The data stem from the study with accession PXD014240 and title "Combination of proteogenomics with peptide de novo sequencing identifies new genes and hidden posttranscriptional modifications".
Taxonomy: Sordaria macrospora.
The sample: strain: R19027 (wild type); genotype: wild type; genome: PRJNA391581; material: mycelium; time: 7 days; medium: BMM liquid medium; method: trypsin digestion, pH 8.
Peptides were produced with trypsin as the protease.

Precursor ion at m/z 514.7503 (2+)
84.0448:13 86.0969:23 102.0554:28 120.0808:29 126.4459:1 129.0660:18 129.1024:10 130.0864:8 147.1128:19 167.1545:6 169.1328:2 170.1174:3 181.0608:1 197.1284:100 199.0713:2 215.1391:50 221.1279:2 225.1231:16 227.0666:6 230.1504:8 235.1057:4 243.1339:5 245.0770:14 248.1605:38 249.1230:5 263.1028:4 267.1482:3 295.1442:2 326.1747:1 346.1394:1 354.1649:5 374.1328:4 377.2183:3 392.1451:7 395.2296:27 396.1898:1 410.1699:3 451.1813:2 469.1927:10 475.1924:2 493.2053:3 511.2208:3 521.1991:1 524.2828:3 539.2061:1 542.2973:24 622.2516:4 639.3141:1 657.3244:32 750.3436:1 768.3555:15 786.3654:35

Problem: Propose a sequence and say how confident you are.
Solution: EIEDFFTK
Posterior probability: 99%

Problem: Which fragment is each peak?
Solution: 84.0448 -> E-H2O immonium, 86.0969 -> L/I immonium, 102.0554 -> a1, 120.0808 -> F immonium, 129.1024 -> y1-H2O, 130.0864 -> y1-NH3, 147.1128 -> y1, 215.1391 -> a2, 221.1279 -> int. FT-CO, 225.1231 -> b2-H2O, 227.0666 -> int. ED-H2O, 230.1504 -> y2-H2O, 235.1057 -> int. DF-CO, 243.1339 -> b2, 245.0770 -> int. ED, 248.1605 -> y2, 249.1230 -> int. FT, 263.1028 -> int. DF, 267.1482 -> int. FF-CO, 295.1442 -> int. FF, 354.1649 -> b3-H2O, 374.1328 -> int. EDF-H2O, 377.2183 -> y3-H2O, 392.1451 -> int. EDF, 395.2296 -> y3, 396.1898 -> int. FFT, 410.1699 -> int. DFF, 469.1927 -> b4-H2O, 511.2208 -> int. DFFT, 524.2828 -> y4-H2O, 542.2973 -> y4, 639.3141 -> y5-H2O, 657.3244 -> y5, 768.3555 -> y6-H2O, 786.3654 -> y6

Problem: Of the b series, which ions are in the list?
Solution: b2.